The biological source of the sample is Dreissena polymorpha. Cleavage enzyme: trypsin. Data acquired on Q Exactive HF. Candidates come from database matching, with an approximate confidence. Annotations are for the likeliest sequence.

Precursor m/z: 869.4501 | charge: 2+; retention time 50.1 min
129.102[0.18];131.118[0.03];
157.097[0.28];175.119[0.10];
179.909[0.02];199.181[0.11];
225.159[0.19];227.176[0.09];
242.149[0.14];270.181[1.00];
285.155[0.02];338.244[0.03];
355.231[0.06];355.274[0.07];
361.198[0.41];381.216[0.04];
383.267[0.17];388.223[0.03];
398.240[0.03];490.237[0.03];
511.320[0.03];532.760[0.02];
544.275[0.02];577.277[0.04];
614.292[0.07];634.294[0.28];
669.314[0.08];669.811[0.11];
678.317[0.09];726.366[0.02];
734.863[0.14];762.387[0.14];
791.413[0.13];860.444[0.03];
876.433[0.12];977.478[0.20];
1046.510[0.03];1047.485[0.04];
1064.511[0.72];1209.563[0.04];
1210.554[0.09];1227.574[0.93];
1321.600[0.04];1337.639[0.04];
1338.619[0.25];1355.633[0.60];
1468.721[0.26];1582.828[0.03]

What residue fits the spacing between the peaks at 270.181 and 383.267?
They sit 113.086 apart, and that matches leucine or isoleucine (L/I) (residue mass 113.084).

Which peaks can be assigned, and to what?
175.119 y1 +R
361.198 y2 +W
490.237 y3 +E
577.277 y4 +S
634.294 y5 +G
762.387 y6 +K
876.433 y7 +N
977.478 y8 +T
1064.511 y9 +S
532.760 y9^2+
1227.574 y10 +Y
614.292 y10^2+
1355.633 y11 +Q
678.317 y11^2+
1468.721 y12 +L
734.863 y12^2+
157.097 b2 +GV
270.181 b3 +L
383.267 b4 +L
511.320 b5 +Q
1046.510 y9-H2O
1047.485 y9-NH3
1209.563 y10-H2O
1210.554 y10-NH3
1338.619 y11-NH3
669.314 y11-H2O^2+
669.811 y11-NH3^2+
129.102 a2
860.444 parent-H2O^2+
199.181 internal-LL-CO
227.176 internal-LL
242.149 internal-LQ
355.231 internal-LLQ

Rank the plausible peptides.
1. GVLLQYSTNKGSEWR	confident, 99%

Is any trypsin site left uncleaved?
After K10; 1 in total.

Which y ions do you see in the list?
y1, y2, y3, y4, y5, y6, y7, y8, y9, y10, y11 and y12.